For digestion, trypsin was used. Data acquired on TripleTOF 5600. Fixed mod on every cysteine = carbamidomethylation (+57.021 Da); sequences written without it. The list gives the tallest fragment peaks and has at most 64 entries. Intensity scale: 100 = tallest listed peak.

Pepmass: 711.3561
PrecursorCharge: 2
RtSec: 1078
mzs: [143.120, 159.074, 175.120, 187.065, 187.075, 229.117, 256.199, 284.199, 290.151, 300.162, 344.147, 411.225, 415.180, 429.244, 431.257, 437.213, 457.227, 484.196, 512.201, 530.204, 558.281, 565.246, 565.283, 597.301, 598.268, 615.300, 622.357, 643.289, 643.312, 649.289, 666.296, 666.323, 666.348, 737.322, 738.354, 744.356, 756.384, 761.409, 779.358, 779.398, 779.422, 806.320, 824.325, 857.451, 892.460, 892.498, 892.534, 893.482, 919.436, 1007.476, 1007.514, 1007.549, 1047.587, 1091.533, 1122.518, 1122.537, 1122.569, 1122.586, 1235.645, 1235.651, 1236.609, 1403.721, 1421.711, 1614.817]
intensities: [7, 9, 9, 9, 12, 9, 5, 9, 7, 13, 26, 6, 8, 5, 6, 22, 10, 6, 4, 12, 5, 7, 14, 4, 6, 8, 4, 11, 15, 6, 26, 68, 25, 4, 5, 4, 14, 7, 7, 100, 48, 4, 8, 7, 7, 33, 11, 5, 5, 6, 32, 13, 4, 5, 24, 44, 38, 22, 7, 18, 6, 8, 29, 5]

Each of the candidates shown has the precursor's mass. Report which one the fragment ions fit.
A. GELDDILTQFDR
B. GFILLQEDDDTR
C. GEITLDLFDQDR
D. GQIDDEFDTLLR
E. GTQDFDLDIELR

A, i.e. GELDDILTQFDR. Matches among the b and y ions: 15 for A, 2 for B, 5 for C, 3 for D and 2 for E.

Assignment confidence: confident
Annotation: {"175.120": "y1", "290.151": "y2", "437.213": "y3", "565.283": "y4", "666.323": "y5", "779.398": "y6", "892.498": "y7", "1007.514": "y8", "1122.537": "y9", "1235.645": "y10", "187.075": "b2", "415.180": "b4", "530.204": "b5", "643.289": "b6", "756.384": "b7", "649.289": "y5-NH3", "761.409": "y6-H2O", "512.201": "b5-H2O", "738.354": "b7-H2O", "159.074": "a2", "615.300": "a6", "229.117": "int LD", "344.147": "int LDD"}